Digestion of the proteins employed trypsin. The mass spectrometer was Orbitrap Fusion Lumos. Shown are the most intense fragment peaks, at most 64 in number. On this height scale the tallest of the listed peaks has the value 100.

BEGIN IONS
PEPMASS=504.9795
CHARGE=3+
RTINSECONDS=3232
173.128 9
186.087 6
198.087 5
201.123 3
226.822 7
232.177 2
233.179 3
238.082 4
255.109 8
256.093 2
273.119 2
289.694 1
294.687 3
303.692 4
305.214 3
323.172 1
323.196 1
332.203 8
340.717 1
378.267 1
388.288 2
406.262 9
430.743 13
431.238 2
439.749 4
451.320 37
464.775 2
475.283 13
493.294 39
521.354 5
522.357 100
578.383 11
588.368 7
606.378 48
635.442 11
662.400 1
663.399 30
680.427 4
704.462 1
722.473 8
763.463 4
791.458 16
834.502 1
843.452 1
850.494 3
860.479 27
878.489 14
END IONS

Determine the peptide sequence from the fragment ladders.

Precursor m/z 504.9795 at 3+ works out to 1511.917 Da neutral mass.

y ions, from the C-terminus, starting at water plus a proton (19.018):
y1 451.320: +432.302 = K(+304.21)
y2 522.357: +71.037 = A
y3 635.442: +113.085 = L/I
y4 722.473: +87.031 = S
Going from the last y ion to the whole peptide (MH+): 790.45 = a gap that this step does not resolve

b ladder from the N-terminus, baseline proton = 1.007:
b1 406.262: +405.255 = T with the terminal +304.21
b2 493.294: +87.032 = S
b3 606.378: +113.084 = L/I
b4 663.399: +57.021 = G
b5 791.458: +128.059 = Q
b6 878.489: +87.031 = S
Last b ion to whole peptide (MH+, less water): 616.42 = a gap that this step does not resolve

Match: (+304.21)-TSLGQSIAK(+304.21), calculated mass 1511.917 Da. The ladders do not distinguish L from I.

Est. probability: 99%
Peak identities: int SL-CO (173.128), int GQ (186.087), int SL (201.123), int GQS-H2O (255.109), int GQS (273.119), cleaved tag (305.214), a1+ (378.267), b1+ (406.262), y1+ (451.320), b2-H2O+ (475.283), b2+ (493.294), y2+ (522.357), a3+ (578.383), b3-H2O+ (588.368), b3+ (606.378), y3+ (635.442), b4+ (663.399), y4-H2O+ (704.462), y4+ (722.473), a5+ (763.463), b5+ (791.458), a6+ (850.494), b6-H2O+ (860.479), b6+ (878.489)